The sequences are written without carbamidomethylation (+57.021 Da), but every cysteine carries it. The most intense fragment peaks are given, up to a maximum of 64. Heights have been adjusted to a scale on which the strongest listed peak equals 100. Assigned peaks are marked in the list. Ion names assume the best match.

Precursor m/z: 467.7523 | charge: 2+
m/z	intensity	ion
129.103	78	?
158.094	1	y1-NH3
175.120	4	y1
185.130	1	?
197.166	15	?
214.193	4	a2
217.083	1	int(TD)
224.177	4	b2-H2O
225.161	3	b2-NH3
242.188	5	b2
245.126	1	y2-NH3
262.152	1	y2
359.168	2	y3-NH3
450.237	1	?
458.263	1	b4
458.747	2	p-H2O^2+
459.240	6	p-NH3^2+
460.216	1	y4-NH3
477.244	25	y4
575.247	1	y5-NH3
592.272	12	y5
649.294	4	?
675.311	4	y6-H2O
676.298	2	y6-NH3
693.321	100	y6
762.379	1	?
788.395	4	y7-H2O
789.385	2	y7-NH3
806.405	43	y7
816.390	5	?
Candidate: KITDTNSR, very strong
Chemical formula: C37H67N13O15
Theoretical neutral mass: 933.4880 Da
Share of listed intensity explained: 68%
Bond coverage: 6 of 7
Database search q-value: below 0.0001

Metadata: Protease used: trypsin. Acquired on Orbitrap Exploris 480 with HCD.